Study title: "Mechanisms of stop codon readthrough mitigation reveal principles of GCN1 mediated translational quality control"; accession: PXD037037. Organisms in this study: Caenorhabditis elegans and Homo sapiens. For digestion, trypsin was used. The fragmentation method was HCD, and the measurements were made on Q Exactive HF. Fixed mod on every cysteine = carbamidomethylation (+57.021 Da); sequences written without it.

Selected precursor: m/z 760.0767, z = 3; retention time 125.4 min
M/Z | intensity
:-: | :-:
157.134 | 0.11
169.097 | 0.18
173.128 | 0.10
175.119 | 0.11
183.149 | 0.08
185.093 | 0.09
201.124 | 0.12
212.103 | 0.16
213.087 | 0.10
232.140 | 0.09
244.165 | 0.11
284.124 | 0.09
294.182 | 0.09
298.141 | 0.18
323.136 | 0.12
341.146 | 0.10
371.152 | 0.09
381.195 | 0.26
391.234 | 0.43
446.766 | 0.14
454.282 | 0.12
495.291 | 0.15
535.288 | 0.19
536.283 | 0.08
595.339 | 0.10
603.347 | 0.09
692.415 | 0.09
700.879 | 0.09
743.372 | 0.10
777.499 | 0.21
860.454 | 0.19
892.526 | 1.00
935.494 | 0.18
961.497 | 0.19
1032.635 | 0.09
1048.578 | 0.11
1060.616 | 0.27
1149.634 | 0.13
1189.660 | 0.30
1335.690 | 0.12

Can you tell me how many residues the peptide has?
It has 21 residues.

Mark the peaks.
m/z 294.182: y2
m/z 391.234: y3
m/z 535.288: y5
m/z 381.195: y7(2+)
m/z 860.454: y8
m/z 961.497: y9
m/z 185.093: b2
m/z 454.282: b4
m/z 777.499: b7
m/z 892.526: b8
m/z 446.766: b8(2+)
m/z 495.291: b9(2+)
m/z 1060.616: b10
m/z 1189.660: b11
m/z 595.339: b11(2+)
m/z 743.372: y7-H2O
m/z 536.283: y10-H2O(2+)
m/z 700.879: b13-H2O(2+)
m/z 935.494: b18-H2O(2+)
m/z 169.097: internal PA
m/z 173.128: internal TV-CO
m/z 201.124: internal TV
m/z 213.087: internal DP
m/z 284.124: internal DPA
m/z 298.141: internal PAE

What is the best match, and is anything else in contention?
SPIRPIIDPAEQTVPEGSPFK
Match probability: 99%